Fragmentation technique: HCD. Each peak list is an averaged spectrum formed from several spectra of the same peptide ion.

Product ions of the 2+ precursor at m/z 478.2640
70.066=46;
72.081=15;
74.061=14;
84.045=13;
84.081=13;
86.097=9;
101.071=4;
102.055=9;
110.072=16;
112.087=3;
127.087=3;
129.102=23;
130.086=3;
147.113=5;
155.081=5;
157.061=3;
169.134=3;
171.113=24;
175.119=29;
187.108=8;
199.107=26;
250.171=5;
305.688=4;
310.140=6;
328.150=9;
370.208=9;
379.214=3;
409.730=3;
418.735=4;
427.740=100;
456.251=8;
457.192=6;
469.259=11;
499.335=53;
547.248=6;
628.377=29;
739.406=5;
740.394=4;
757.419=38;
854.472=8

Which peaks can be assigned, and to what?
  175.119 y1 +R
  499.335 y4 +PVK
  250.171 y4^2
  628.377 y5 +E
  757.419 y6 +E
  379.214 y6^2
  854.472 y7 +P
  427.740 y7^2
  199.107 b2 +TP
  328.150 b3 +E
  457.192 b4 +E
  305.688 y5-H2O^2
  739.406 y6-H2O
  740.394 y6-NH3
  370.208 y6-H2O^2
  418.735 y7-H2O^2
  310.140 b3-H2O
  74.061 a1
  171.113 a2
  469.259 precursor-H2O^2
  70.066 imm P
  72.081 imm V
  84.045 imm E-H2O
  84.081 imm K-NH3
  102.055 imm E
  112.087 imm R-NH3

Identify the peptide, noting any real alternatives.
1) TPEEPVKR (prob. 99%)

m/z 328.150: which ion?
That peak, m/z 328.150, is b3: the first 3 residues (TPE), charge 1+.

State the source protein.
ECA polysaccharide chain length modulation protein (wzzE, P0AG00), residues 310 to 317.

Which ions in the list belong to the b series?
b2, b3 and b4.

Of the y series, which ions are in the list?
y1, y4, y5, y6 and y7.